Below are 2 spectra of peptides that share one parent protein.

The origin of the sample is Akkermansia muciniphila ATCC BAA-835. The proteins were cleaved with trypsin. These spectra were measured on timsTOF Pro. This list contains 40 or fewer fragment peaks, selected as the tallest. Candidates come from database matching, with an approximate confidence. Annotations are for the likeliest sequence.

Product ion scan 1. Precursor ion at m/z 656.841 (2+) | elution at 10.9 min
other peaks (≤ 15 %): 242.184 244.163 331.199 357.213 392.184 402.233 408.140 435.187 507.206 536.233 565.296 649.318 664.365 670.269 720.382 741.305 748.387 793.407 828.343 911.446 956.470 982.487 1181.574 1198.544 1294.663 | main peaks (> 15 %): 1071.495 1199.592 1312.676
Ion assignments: y2 244.16; y3 331.20; y4 402.23; y5 565.30; y6 664.37; y7 793.41; y8 956.47; y9 1071.50; y10 1199.59; b2 242.18; b3 357.21; b5 649.32; b6 748.39; b7 911.45; b8 982.49; y10-18 1181.57; precursor 1312.68; int DYE 408.14; int DYEV 507.21; int KDYE 536.23
What it could be: {"IKDYEVYASPK": "99%"}

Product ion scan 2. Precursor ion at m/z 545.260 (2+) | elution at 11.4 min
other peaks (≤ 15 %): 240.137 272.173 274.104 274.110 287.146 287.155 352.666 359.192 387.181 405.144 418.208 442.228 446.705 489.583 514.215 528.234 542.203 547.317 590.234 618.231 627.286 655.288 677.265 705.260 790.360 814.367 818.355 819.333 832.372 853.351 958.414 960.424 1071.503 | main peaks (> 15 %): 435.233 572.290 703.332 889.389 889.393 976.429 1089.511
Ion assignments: y2 272.17; y3 435.23; y4 572.29; y5 703.33; y6 832.37; y7 889.39; y8 976.43; b4 387.18; b6 655.29; b7 818.36; y3-17 418.21; y6-18 814.37; y8-18 958.41; b3-18 240.14; a4 359.19; a6 627.29; precursor 1089.51; int SGE 274.10; int SGEM 405.14
What it could be: {"ISGEMHYPR": "99%"}

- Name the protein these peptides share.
  Beta-galactosidase (Amuc_1686, B2UM60).

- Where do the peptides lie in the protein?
  ISGEMHYPR (51-59), IKDYEVYASPK (764-774).

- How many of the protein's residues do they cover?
  They cover 20 of 780 residues (3%).